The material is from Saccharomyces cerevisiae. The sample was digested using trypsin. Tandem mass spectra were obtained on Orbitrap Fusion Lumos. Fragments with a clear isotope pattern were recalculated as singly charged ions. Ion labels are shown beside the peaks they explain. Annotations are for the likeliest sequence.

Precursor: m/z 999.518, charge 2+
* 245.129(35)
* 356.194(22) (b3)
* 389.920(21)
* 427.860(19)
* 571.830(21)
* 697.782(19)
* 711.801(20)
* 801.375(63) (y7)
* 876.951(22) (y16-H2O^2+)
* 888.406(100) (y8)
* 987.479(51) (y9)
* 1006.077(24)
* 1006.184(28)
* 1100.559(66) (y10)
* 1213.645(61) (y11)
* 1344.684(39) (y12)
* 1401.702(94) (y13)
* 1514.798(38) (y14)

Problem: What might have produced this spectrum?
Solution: NLQQLGMLLVSPGLDEDR (0.99)

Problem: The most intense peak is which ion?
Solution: The peak at m/z 888.406 is the ion y8, which here means the last 8 residues (SPGLDEDR), charge 1+.

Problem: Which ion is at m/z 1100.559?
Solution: mz=1100.559; ion=y10; description=the last 10 residues (LVSPGLDEDR), charge 1+

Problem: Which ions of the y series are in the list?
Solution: y7, y8, y9, y10, y11, y12, y13 and y14.

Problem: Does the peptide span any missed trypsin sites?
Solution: No, none.